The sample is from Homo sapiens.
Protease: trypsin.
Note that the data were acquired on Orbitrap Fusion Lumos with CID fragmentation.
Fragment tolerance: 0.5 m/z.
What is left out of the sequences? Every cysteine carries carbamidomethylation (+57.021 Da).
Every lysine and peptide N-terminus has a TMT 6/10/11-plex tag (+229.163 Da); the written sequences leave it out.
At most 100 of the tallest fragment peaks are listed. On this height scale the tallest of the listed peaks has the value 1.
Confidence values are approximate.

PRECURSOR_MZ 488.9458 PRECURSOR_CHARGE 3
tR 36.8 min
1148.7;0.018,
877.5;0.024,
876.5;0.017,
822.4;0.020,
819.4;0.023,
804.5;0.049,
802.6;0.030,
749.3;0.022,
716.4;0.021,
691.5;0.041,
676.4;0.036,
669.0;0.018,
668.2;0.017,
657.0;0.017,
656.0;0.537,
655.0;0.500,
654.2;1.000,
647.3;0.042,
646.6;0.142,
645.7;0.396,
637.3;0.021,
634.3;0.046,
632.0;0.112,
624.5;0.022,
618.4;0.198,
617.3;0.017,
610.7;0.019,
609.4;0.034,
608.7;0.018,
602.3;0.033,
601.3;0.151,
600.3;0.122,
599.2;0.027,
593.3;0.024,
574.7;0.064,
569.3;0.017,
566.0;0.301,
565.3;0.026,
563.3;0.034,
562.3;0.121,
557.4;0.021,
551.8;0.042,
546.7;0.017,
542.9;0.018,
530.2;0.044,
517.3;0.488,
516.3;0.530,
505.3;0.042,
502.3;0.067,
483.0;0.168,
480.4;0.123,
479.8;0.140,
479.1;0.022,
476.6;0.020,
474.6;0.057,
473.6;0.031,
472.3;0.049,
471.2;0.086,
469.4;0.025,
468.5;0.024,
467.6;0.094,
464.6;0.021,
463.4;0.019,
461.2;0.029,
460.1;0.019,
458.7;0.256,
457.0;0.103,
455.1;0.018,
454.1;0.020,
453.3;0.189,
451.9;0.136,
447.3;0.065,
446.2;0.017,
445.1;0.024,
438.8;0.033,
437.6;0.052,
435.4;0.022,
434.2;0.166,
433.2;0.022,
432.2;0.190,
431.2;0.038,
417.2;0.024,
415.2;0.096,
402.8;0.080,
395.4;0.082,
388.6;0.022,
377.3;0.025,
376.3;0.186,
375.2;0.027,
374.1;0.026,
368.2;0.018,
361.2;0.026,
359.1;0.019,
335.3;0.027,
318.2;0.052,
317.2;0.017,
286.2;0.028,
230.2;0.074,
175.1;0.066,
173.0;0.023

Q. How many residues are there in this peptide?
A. Length: 8 residues.

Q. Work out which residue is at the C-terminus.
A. R (arginine).

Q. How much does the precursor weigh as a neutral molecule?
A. 1463.816 Da, found by subtracting 1.00728 from the m/z and multiplying the difference by 3.

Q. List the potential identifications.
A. {"SDKLEVCR": 0.99}

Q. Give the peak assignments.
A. 175.1 [y1]; 395.4 [b3++]; 417.2 [y3-NH3]; 432.2 [b2]; 433.2 [b2 13C]; 434.2 [y3]; 435.4 [y3 13C]; 451.9 [b4++]; 483.0 [prec-H2O+++]; 516.3 [b5++]; 566.0 [b6++]; 645.7 [b7++]; 676.4 [y5]; 1148.7 [y7]

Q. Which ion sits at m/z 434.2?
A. The signal at m/z 434.2 corresponds to y3, namely the last 3 residues (VCR), charge 1+.

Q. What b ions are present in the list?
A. b2, b3, b4, b5, b6 and b7.

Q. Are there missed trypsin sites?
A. 1, C-terminal to K3.

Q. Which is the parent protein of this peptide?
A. Muscleblind-like protein 3 (MBNL3, Q9NUK0), residues 174 to 181.